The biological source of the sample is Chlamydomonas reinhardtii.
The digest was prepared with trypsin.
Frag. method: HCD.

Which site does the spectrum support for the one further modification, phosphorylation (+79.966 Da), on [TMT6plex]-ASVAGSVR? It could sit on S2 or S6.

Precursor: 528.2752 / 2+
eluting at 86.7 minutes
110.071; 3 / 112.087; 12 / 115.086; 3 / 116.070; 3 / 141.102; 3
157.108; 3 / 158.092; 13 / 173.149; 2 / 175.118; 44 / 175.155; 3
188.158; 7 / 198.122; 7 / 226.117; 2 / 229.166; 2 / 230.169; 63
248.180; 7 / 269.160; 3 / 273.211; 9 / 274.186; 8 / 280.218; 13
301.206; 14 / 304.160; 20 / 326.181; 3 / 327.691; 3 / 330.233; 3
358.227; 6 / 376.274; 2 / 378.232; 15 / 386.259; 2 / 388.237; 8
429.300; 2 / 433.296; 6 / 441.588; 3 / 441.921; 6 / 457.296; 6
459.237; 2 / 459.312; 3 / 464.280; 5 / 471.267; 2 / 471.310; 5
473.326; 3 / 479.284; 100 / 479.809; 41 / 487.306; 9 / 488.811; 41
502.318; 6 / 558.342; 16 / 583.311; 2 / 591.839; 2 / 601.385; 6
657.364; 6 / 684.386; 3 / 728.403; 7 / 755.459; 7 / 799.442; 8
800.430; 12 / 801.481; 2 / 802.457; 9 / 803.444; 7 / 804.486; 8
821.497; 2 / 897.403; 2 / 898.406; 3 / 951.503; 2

b2 at 388.237, b3 at 487.306 and b4 at 558.342 can be explained by S6 but not by S2. Position of the modification: S6. Written out: [TMT6plex]-ASVAGS[Phospho]VR.

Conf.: near certain
Assigned peaks: imm(R-17) = 112.087, y1-18 = 157.108, y1-17 = 158.092, y1 = 175.118, whole tag = 230.169, a1 = 273.211, y2 = 274.186, b1 = 301.206, b2 = 388.237, a3 = 459.312, y5-98 = 471.267, precursor-98^2 = 479.284, b3 = 487.306, b4 = 558.342, y7-98 = 657.364, b6-98 = 684.386